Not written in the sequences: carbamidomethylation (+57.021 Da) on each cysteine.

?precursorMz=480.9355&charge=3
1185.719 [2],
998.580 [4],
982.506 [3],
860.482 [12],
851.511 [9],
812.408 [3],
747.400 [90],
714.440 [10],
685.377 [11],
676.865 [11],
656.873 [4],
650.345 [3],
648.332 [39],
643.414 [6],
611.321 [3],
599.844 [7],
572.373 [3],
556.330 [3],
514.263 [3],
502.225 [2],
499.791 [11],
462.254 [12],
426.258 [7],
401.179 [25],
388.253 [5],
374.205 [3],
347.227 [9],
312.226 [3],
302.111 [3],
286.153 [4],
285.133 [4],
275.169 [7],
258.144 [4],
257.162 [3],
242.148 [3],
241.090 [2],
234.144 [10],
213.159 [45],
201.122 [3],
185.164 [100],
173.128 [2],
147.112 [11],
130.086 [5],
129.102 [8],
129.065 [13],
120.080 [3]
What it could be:
1. AGNSLFHAAALLQK, high
Precursor mass error: -2.7 ppm; Intensity explained: 27%; Bond coverage: 12 of 13; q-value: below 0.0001; Source protein: Eukaryotic translation initiation factor 3 subunit A (egl-45, P34339); Protein positions: 295-308; Neutral mass: 1439.785 Da; Residues the ladder does not order: A10-L11
Ion assignments: imm F = 120.080, b2 = 129.065, y1-H2O = 129.102, y1-NH3 = 130.086, y1 = 147.112, y2-NH3 = 258.144, y2 = 275.169, y3 = 388.253, y8^2 = 426.258, y9^2 = 499.791, y10^2 = 556.330, y5 = 572.373, y11^2 = 599.844, y6 = 643.414, y12^2 = 656.873, y13-NH3^2 = 676.865, y13^2 = 685.377, y7 = 714.440, y8 = 851.511, y9 = 998.580

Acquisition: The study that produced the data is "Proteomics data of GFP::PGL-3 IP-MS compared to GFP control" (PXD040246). The biological source of the sample is Caenorhabditis elegans. Recorded for this sample: material: embryos; treatment: heat stress (26 °C); extract: GFP-Trap immunoprecipitation. Proteolysis was carried out with trypsin. Data were collected with HCD fragmentation on Orbitrap Exploris 480.